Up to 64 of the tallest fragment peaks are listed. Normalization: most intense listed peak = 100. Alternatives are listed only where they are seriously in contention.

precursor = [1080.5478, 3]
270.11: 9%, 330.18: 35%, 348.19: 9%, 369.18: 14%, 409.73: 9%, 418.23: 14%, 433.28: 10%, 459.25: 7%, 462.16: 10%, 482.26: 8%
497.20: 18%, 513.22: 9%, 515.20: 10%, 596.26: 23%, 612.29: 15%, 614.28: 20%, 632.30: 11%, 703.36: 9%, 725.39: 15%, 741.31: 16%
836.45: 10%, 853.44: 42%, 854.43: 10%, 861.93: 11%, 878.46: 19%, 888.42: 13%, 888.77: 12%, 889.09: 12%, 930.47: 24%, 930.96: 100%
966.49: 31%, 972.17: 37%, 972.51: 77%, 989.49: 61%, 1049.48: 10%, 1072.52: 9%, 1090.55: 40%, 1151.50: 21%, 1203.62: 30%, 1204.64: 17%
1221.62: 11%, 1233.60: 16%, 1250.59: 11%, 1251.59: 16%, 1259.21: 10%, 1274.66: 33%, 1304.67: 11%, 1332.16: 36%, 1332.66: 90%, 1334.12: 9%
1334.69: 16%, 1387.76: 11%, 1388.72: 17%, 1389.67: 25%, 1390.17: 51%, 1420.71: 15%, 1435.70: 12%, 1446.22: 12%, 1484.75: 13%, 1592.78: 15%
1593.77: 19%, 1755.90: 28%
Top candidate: GDSSVSVPSAQEVLQPGDVLALTGTQDAVEAAK [0.90]
Mods: none
Chemical formula: C137H227N37O53
Theoretical neutral mass: 3238.6205 Da
Share of listed intensity explained: 28%
Cleavages seen: 9 of 32
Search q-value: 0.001
Protein: Potassium transporter (HNV28_10460, A0A7Y4IHM8)
Organism: Myxococcus xanthus
Assigned peaks:
mz,ion
418.23,y4
703.36,y7
989.49,y10
1090.55,y11
1203.62,y12
1274.66,y13
1387.76,y14
1755.90,y18
878.46,y18^2
1304.67,y26^2
632.30,b7
1484.75,b15
1072.52,y11-H2O
1388.72,y28-H2O^2
515.20,b6-H2O
614.28,b7-H2O
270.11,PGD internal
369.18,PGDV internal
482.26,PGDVL internal

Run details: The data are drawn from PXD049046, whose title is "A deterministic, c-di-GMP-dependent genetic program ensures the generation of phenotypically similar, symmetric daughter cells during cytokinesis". The sample derives from Myxococcus xanthus. Sample conditions: material: cells; treatment: biotin 100 µM and cephalexin 35 µg/ml; time: 4 h; medium: 1% CTT liquid medium; extract: streptavidin enrichment of biotinylated proteins, on-bead tryptic digest. Enzyme used for proteolysis: trypsin. Recorded with HCD fragmentation (instrument: Orbitrap Exploris 480).